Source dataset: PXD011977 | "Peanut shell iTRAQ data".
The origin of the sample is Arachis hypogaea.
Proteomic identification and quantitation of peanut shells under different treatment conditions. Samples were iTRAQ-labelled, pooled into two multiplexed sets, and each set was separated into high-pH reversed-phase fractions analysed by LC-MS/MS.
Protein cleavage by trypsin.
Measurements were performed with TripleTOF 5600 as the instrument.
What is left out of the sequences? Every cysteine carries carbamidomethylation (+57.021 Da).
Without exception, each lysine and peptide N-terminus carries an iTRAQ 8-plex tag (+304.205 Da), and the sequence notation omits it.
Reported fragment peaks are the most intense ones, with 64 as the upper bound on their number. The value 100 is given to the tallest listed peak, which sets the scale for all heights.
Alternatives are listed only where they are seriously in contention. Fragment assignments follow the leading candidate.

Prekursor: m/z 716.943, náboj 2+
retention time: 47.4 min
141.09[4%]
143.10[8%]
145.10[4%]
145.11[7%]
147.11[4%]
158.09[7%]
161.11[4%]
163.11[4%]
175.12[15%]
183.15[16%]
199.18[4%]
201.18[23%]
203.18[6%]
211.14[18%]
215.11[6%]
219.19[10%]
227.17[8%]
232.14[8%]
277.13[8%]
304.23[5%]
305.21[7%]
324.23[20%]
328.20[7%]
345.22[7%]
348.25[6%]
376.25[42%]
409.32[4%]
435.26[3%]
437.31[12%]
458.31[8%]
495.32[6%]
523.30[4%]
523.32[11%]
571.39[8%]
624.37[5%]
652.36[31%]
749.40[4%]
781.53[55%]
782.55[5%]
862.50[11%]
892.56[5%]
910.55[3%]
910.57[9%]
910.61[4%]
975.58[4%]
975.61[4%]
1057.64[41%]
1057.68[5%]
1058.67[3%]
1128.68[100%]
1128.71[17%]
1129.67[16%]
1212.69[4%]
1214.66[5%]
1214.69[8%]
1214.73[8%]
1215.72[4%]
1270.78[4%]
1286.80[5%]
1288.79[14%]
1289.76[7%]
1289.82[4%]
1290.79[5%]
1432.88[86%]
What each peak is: precursor at 1432.88, y7 at 781.53, b1 at 376.25, y9 at 1057.64, b3 at 652.36, internal PIL at 324.23, y1 at 175.12, internal PILL at 437.31, b2 at 523.32, b5 at 862.50, y8 at 910.57, y2 at 232.14, y5 at 571.39, y4 at 458.31, y3 at 345.22, y1-NH3 at 158.09, y3-NH3 at 328.20, y2-NH3 at 215.11, a2 at 495.32, a1 at 348.25, y8-H2O at 892.56, a3 at 624.37, b6 at 975.58, b4 at 749.40
Proposed sequence: AFEPILLLGR 0.99
Mods: only the fixed ones; Calculated mass: 1431.8756 Da; Backbone bonds with an ion: 9 of 9; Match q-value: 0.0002; Observed mass: 1431.871 Da; Order not fixed by the main ion series: none